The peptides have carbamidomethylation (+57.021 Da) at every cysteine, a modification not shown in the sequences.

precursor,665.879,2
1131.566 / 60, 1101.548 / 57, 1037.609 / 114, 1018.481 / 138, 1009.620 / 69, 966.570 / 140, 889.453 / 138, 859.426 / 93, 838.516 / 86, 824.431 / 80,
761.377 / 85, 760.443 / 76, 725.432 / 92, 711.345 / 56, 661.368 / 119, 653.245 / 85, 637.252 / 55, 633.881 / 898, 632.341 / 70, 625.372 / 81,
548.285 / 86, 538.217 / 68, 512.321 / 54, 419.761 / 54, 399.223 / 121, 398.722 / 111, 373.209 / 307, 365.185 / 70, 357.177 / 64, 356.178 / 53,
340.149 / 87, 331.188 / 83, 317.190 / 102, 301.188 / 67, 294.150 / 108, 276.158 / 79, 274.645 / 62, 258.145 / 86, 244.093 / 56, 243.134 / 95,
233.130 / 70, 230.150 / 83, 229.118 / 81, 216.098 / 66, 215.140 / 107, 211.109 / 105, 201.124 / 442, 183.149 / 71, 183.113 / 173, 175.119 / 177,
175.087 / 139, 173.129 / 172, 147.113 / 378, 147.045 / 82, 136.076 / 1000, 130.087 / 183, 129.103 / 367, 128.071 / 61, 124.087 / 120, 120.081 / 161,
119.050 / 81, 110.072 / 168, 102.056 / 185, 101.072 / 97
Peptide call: LRLEVNLQAM(ox)K (confidence 90%)
PTMs: oxidation on M10
Formula: C57H103N17O17S
Calculated mass: 1329.7439 Da
Source protein: Myosin-9 (MYH9, P35579)
Position in protein: 1556-1566
Organism: Homo sapiens
Order taken from the database: L1-E4, V5-N6
Ion assignments:
1131.566 / 60 <unknown>, 1101.548 / 57 <unknown>, 1037.609 / 114 <b9>, 1018.481 / 138 <unknown>, 1009.620 / 69 <a9>, 966.570 / 140 <b8>, 889.453 / 138 <unknown>, 859.426 / 93 <unknown>, 838.516 / 86 <b7>, 824.431 / 80 <unknown>,
761.377 / 85 <unknown>, 760.443 / 76 <unknown>, 725.432 / 92 <b6>, 711.345 / 56 <unknown>, 661.368 / 119 <unknown>, 653.245 / 85 <unknown>, 637.252 / 55 <unknown>, 633.881 / 898 <parent-CH4SO++>, 632.341 / 70 <unknown>, 625.372 / 81 <unknown>,
548.285 / 86 <unknown>, 538.217 / 68 <unknown>, 512.321 / 54 <b4>, 419.761 / 54 <b7++>, 399.223 / 121 <unknown>, 398.722 / 111 <unknown>, 373.209 / 307 <unknown>, 365.185 / 70 <y3>, 357.177 / 64 <unknown>, 356.178 / 53 <unknown>,
340.149 / 87 <unknown>, 331.188 / 83 <unknown>, 317.190 / 102 <unknown>, 301.188 / 67 <y3-CH4SO>, 294.150 / 108 <y2>, 276.158 / 79 <unknown>, 274.645 / 62 <unknown>, 258.145 / 86 <unknown>, 244.093 / 56 <unknown>, 243.134 / 95 <unknown>,
233.130 / 70 <unknown>, 230.150 / 83 <y2-CH4SO>, 229.118 / 81 <unknown>, 216.098 / 66 <unknown>, 215.140 / 107 <unknown>, 211.109 / 105 <unknown>, 201.124 / 442 <unknown>, 183.149 / 71 <unknown>, 183.113 / 173 <unknown>, 175.119 / 177 <unknown>,
175.087 / 139 <unknown>, 173.129 / 172 <unknown>, 147.113 / 378 <y1>, 147.045 / 82 <unknown>, 136.076 / 1000 <unknown>, 130.087 / 183 <y1-NH3>, 129.103 / 367 <y1-H2O>, 128.071 / 61 <unknown>, 124.087 / 120 <unknown>, 120.081 / 161 <unknown>,
119.050 / 81 <unknown>, 110.072 / 168 <unknown>, 102.056 / 185 <Imm-E>, 101.072 / 97 <Imm-Q>

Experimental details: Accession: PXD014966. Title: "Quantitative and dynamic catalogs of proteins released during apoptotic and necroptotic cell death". The sample was prepared from Homo sapiens. The sample: time: 7 h; method: label-free. The sample was digested using trypsin. Ions fragmented via HCD.